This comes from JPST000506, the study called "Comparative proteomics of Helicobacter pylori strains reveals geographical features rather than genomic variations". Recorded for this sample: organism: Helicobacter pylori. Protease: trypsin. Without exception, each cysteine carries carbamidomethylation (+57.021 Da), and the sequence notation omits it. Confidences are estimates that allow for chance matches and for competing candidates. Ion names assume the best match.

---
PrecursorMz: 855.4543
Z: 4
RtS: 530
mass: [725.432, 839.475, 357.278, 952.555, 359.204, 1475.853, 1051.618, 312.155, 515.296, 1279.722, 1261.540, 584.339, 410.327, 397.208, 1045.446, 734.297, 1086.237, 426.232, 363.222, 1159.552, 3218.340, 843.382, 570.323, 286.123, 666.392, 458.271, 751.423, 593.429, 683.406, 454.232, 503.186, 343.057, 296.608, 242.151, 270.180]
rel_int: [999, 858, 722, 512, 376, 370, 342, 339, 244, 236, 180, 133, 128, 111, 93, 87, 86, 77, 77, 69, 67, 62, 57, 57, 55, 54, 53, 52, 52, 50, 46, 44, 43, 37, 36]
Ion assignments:
359.204  y3
458.271  y4
515.296  y5
725.432  y7
363.222  y7^2+
839.475  y8
952.555  y9
1051.618  y10
1279.722  y12
270.180  b3
584.339  b6
683.406  b7
454.232  b5-17
666.392  b7-17
397.208  internal GEPI
Proposed peptide: GIVSNIVPVADMPYTADGEPIDIVLNPLGVPSR (fairly high)
Mods: none; Calculated mass: 3417.7854 Da; Precursor mass error: +0.8 ppm; Intensity explained: 61%; Cleavages seen: 11 of 32; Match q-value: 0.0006; Protein: Multifunctional fusion protein (rpoB, A0A387K270); Organism: Helicobacter pylori; Observed mass: 3417.788 Da